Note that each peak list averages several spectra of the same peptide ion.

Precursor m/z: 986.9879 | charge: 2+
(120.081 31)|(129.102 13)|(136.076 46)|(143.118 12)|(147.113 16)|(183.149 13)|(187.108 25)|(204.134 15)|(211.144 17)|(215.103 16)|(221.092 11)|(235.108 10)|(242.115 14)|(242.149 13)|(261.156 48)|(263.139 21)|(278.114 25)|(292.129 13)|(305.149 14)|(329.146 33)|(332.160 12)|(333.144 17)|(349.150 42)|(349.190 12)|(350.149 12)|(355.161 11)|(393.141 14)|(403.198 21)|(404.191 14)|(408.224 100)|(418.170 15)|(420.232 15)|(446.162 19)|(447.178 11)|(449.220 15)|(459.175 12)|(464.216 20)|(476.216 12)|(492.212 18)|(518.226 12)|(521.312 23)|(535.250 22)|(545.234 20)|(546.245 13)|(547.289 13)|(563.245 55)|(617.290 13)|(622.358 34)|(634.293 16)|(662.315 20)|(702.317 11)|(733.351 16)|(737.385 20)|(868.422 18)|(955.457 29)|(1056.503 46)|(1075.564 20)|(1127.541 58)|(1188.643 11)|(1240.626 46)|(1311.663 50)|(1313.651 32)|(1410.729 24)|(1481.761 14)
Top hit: DVGGYAVALATSMDTIFGGK
Match confidence: secure, 99%
Mods: none | Molecular formula: C87H137N21O29S | Explained intensity: 71% | Bonds covered: 17 of 19 | From protein: Propionate--CoA ligase (prpE, P77495) | Position in protein: 253-272 | Organism: Escherichia coli | Stretches of unproven order: D1-V2
Peak labels:
* 120.081 = immonium F
* 129.102 = y1-H2O
* 136.076 = immonium Y
* 147.113 = y1
* 187.108 = a2
* 204.134 = y2
* 215.103 = b2
* 221.092 = internal-GY
* 235.108 = internal-YA
* 242.149 = internal-AVA
* 261.156 = y3
* 278.114 = internal-GGY
* 292.129 = internal-GYA
* 329.146 = b4
* 349.150 = internal-GGYA
* 350.149 = internal-GGYA M+1
* 408.224 = y4
* 464.216 = a5
* 492.212 = b5
* 521.312 = y5
* 535.250 = a6
* 545.234 = b6-H2O
* 546.245 = b6-H2O M+1
* 563.245 = b6
* 622.358 = y6
* 662.315 = b7
* 733.351 = b8
* 737.385 = y7
* 868.422 = y8
* 955.457 = y9
* 1056.503 = y10
* 1127.541 = y11
* 1240.626 = y12
* 1311.663 = y13
* 1410.729 = y14
* 1481.761 = y15

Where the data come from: Organism of origin: Escherichia coli. Acquired with HCD fragmentation.